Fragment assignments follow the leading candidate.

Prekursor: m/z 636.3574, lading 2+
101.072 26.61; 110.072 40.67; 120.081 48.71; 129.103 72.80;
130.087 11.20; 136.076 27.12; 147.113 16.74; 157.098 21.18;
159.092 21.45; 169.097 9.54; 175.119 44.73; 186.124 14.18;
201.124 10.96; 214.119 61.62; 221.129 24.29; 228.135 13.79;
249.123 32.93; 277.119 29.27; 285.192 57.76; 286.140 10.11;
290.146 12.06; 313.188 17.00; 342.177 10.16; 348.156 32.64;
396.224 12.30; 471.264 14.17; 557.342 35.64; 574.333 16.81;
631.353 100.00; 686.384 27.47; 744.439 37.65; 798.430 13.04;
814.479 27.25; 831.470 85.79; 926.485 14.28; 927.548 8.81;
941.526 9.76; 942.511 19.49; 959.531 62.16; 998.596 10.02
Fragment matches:
mz,ion
101.072,imm(Q)
129.103,a(2)
157.098,b(2)
175.119,y(1)
186.124,a(3)
201.124,internal SL
214.119,b(3)
228.135,internal VQ
285.192,a(4)
313.188,b(4)
342.177,internal GGVQ
471.264,y(10)-H2O^2
574.333,y(6)
631.353,y(7)
744.439,y(8)
831.470,y(9)
941.526,y(10)-H2O
942.511,y(10)-NH3
959.531,y(10)
Call: VGGVQSLGGTGALR, 99%
Molecular formula: C53H94N18O18
Monoisotopic mass: 1270.6993 Da
Mass error: +0.7 ppm
Intensity explained: 60%
Bonds covered: 8 of 13
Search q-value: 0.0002
Neutral mass: 1270.700 Da
Stretches of unproven order: V1-G2, G9-L13

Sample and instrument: This one is from Homo sapiens. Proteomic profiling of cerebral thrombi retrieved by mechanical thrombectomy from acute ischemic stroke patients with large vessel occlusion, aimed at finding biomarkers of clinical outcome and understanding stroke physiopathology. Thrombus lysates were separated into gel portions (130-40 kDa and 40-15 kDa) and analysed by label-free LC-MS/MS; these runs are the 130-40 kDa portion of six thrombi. Protein digestion was performed with trypsin. Acquired on Q Exactive with HCD.